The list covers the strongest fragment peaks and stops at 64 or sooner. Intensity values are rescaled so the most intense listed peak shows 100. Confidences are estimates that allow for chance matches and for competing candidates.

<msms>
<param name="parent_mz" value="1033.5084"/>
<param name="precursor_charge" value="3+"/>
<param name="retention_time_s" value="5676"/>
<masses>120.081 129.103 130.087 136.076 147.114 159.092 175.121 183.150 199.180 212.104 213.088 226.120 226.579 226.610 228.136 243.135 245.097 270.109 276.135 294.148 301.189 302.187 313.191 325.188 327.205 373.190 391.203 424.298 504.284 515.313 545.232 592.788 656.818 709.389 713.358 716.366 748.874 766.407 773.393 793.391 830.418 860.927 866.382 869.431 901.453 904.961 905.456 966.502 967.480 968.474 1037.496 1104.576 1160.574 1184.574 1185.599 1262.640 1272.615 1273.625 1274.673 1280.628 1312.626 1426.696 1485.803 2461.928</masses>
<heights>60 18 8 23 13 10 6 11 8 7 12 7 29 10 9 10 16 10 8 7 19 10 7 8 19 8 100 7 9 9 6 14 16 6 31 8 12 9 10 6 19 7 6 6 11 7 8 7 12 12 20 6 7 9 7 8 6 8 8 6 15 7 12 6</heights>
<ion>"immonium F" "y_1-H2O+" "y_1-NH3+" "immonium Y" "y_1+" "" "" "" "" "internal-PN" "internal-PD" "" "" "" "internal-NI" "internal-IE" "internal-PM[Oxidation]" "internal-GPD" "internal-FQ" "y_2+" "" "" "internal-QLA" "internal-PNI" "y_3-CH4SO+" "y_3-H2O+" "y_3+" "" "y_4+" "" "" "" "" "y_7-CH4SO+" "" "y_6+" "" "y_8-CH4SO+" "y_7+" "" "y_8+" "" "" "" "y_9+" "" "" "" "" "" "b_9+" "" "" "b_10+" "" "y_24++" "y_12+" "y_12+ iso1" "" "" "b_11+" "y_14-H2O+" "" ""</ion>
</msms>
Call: YPNISYADLFQLASATAIEEAGGPDIPM[Oxidation]K
Estimated confidence: 90%
Formula: C139H212N32O46S | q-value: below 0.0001 | Neutral mass: 3097.503 Da

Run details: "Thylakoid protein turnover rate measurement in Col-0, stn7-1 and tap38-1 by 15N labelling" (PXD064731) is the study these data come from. The sample material stems from Arabidopsis thaliana. Sample details: strain: Col-0; genotype: wild type; treatment: 15N metabolic labelling. Enzyme used for proteolysis: trypsin. Mass spectrometer: Orbitrap Exploris 240. Fragmentation method: HCD.